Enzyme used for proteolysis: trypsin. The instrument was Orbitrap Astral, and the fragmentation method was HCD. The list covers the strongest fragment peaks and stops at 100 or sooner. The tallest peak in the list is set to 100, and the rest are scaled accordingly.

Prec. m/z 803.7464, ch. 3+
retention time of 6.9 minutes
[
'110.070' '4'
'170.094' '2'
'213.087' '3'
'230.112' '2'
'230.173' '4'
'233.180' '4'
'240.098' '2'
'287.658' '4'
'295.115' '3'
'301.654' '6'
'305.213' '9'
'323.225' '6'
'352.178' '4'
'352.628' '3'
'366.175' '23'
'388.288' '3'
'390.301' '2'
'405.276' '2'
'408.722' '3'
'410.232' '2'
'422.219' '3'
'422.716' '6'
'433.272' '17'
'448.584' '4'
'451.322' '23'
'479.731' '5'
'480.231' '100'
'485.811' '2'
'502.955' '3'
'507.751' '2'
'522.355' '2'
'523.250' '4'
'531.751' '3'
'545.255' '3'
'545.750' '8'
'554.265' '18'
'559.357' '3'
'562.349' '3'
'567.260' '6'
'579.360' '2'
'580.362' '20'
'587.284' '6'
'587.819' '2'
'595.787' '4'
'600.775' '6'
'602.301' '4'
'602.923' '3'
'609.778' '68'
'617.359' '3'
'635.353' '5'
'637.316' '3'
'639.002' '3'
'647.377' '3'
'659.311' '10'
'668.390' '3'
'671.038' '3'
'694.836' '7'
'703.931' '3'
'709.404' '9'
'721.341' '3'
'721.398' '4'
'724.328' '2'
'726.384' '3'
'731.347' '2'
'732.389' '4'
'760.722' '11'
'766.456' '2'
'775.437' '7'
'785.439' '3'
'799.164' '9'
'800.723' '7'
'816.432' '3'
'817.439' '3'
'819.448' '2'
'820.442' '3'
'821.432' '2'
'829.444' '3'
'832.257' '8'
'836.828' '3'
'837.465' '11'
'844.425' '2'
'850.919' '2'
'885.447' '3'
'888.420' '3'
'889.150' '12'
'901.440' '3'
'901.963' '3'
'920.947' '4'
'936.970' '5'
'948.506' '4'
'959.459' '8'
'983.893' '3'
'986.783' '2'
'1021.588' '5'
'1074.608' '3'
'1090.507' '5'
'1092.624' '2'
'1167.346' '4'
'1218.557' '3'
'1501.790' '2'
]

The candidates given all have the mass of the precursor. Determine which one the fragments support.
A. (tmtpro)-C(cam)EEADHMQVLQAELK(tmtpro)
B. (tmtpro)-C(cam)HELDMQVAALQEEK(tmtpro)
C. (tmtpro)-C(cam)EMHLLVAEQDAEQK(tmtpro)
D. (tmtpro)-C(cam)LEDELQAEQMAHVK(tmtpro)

B fits best. In terms of matched b and y ions, the counts are 1 for A, 21 for B, 1 for C and 1 for D.

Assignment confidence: high
Peak labels:
immonium H 110.070
b2++ 301.654
whole tag 305.213
b3++ 366.175
y4-H2O++ 410.232
b4++ 422.716
y1+ 451.322
b5++ 480.231
b6++ 545.750
y2-H2O+ 562.349
y2+ 580.362
b7-H2O++ 600.775
b2+ 602.301
b7++ 609.778
b8++ 659.311
b9++ 694.836
y3+ 709.404
b10-H2O++ 721.341
b3+ 731.347
a4+ 816.432
a4+ iso1 817.439
y4-H2O+ 819.448
y4-NH3+ 820.442
y4+ 837.465
b4+ 844.425
b12++ 850.919
b5+ 959.459
y6+ 1021.588
y7-H2O+ 1074.608
b6+ 1090.507
y7+ 1092.624
b7+ 1218.557